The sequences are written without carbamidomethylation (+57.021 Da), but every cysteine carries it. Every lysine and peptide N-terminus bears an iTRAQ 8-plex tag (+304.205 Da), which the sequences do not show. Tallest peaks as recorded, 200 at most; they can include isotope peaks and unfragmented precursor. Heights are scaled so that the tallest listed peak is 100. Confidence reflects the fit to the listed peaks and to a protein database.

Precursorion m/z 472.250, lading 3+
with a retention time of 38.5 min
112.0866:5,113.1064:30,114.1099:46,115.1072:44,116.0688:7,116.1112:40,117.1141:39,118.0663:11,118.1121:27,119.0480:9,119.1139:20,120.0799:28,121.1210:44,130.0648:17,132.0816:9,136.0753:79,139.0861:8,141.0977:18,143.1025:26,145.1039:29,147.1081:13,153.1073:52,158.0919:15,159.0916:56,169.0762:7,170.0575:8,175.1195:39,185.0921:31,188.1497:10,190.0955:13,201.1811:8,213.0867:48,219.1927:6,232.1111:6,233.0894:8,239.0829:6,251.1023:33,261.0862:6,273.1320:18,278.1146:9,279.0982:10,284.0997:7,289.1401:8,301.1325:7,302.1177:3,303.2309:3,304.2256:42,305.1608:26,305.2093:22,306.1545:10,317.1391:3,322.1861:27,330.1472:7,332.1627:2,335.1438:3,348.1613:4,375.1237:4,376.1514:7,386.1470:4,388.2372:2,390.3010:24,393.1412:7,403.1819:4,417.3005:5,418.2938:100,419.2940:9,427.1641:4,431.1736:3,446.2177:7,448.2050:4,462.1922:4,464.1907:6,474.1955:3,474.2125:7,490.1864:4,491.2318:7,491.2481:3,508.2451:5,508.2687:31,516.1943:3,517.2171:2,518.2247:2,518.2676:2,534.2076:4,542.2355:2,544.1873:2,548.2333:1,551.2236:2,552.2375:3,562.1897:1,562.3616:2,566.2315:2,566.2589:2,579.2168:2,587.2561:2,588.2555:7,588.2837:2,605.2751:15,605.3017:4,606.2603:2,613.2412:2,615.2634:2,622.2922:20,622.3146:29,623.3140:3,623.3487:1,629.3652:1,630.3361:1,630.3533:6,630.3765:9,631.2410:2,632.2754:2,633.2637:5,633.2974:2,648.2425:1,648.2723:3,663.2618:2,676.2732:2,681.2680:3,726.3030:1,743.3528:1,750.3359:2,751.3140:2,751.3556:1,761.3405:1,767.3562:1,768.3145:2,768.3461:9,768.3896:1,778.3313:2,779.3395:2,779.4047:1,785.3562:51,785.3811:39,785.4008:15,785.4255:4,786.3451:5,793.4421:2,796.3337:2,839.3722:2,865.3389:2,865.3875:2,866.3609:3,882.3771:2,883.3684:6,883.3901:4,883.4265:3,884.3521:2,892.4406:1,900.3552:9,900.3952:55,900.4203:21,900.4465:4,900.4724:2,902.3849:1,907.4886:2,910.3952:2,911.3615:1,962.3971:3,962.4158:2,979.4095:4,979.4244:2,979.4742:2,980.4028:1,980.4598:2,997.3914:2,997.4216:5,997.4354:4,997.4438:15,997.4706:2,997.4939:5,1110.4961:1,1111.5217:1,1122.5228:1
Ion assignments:
| m/z | ion |
|---|---|
| 175.1195 | y1 +R |
| 322.1861 | y2 +F |
| 508.2687 | y3 +W |
| 622.3146 | y4 +N |
| 785.3811 | y5 +Y |
| 900.3952 | y6 +D |
| 997.4438 | y7 +P |
| 418.2938 | b1 +L |
| 630.3765 | b3 +PD |
| 793.4421 | b4 +Y |
| 907.4886 | b5 +N |
| 158.0919 | y1-NH3 |
| 305.1608 | y2-NH3 |
| 491.2481 | y3-NH3 |
| 605.2751 | y4-NH3 |
| 768.3461 | y5-NH3 |
| 882.3771 | y6-H2O |
| 883.3684 | y6-NH3 |
| 979.4095 | y7-H2O |
| 390.3010 | a1 |
| 185.0921 | internal PD-CO |
| 213.0867 | internal PD |
| 251.1023 | internal DY-CO |
| 273.1320 | internal NW-CO |
| 278.1146 | internal YN |
| 279.0982 | internal DY |
| 301.1325 | internal NW |
| 376.1514 | internal PDY |
| 393.1412 | internal DYN |
| 448.2050 | internal NWF |
| 464.1907 | internal YNW |
| 490.1864 | internal PDYN |
| 579.2168 | internal DYNW |
| 676.2732 | internal PDYNW |
| 112.0866 | imm(R-NH3) |
| 136.0753 | imm(Y) |
| 159.0916 | imm(W) |
| 305.2093 | tag ion |
| 113.1064 | tag reporter |
| 114.1099 | tag reporter |
| 115.1072 | tag reporter |
| 116.1112 | tag reporter |
| 117.1141 | tag reporter |
| 118.1121 | tag reporter |
| 119.1139 | tag reporter |
| 121.1210 | tag reporter |
| 419.2940 | b1 isotope |
| 623.3140 | y4 isotope |
| 980.4028 | y7-H2O isotope |
Possible sequences: {"LPDYNWFR": 0.99}
Chemical formula: C61[13C]7H95N16[15N]O16
Calculated mass: 1413.7348 Da
Explained intensity: 60%
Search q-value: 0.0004
Residues whose order the peaks leave open: none

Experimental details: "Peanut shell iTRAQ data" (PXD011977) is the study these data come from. Sample from Arachis hypogaea. Recorded for this sample: run type: fraction series; material: shell; extract: high-pH reversed-phase peptide fraction; itraq channels: mixed treatment conditions. Digestion: trypsin. What were the spectra measured on? TripleTOF 5600.